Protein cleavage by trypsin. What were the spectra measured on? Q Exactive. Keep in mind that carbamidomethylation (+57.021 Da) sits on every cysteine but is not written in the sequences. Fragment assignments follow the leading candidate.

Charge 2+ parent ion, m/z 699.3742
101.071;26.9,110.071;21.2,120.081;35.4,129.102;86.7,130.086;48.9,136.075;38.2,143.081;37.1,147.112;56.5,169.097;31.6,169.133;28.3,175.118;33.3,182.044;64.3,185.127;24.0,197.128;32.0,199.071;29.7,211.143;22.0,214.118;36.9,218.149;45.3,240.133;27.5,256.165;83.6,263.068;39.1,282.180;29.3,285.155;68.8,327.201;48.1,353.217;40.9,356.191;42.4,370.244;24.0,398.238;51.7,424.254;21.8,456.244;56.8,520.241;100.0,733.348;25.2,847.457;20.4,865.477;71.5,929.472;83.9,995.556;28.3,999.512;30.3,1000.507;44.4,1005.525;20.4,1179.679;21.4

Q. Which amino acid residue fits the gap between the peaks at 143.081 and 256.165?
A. The distance between the peaks is 113.084, which fits the residue mass of leucine or isoleucine (L/I), 113.084.

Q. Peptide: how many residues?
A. 15 residues in total.

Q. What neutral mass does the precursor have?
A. In daltons, 1396.734, from (m/z − 1.00728) × 2.

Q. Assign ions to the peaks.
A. y1 +K at 147.11, y4 +PM[+15.9949]E at 520.24, y7 +AAA at 733.35, y9 +PV at 929.47, y10 +A at 1000.51, b2 +AA at 143.08, b3 +L at 256.17, b4 +A at 327.20, b5 +A at 398.24, y1-H2O at 129.10, y1-NH3 at 130.09, y4-CH4SO at 456.24, y9-CH4SO at 865.48, a5 at 370.24, AAA internal at 214.12, AAP internal at 240.13

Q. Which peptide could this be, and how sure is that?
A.
- AALAAAPVAAAPM[+15.9949]EK (0.99)

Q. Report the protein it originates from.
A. Glucose-6-phosphate 1-dehydrogenase (PANT1444_LOCUS2282, A0A7S0HDL4), residues 53 to 67; it is shared, with other genes numbering 2.

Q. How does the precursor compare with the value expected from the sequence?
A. The mass error is -3.3 ppm, as the calculated m/z is 699.3765.

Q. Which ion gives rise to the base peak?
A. m/z 520.241: y4, the last 4 residues (PMEK), charge 1+.

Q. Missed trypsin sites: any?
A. Missed cleavages: none.